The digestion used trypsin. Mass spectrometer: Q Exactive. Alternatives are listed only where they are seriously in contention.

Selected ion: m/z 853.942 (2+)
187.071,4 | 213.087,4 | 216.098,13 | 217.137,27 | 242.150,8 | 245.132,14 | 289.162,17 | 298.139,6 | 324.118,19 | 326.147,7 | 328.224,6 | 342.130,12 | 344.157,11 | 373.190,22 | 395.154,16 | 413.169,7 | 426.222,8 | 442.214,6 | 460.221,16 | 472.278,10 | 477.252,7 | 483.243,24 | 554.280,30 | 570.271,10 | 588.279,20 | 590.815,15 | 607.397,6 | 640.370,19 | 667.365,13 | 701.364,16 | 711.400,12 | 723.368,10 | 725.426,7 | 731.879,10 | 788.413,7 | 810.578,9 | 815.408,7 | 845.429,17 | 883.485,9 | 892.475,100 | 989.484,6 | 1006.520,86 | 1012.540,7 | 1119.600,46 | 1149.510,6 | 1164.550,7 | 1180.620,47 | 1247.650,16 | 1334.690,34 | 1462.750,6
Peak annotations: [(289.162, "y_3"), (426.222, "y_4"), (483.243, "y_5"), (554.280, "y_6"), (667.365, "y_7"), (892.475, "y_9"), (1006.520, "y_10"), (1119.600, "y_11"), (1247.650, "y_12"), (1334.690, "y_13"), (1462.750, "y_14"), (731.879, "y_14²⁺"), (788.413, "y_15²⁺"), (245.132, "b_2"), (373.190, "b_3"), (460.221, "b_4"), (588.279, "b_5"), (701.364, "b_6"), (815.408, "b_7"), (989.484, "y_10-NH3"), (723.368, "y_14-NH3²⁺"), (442.214, "b_4-H2O"), (570.271, "b_5-H2O"), (217.137, "a_2"), (845.429, "p-NH3²⁺"), (216.098, "internal QS"), (242.150, "internal LQ"), (326.147, "internal QSQ-H2O"), (344.157, "internal QSQ")]
Interpretation: MLQSQINPQLAGHGGR
Confidence: high
Other candidates: none
Modified residues: none
Chemical formula: C71H119N25O22S
Monoisotopic mass: 1705.8682 Da
Intensity explained: 72%
Measured neutral mass: 1705.869 Da
Residues the ladder does not order: P8-Q9, G14-R16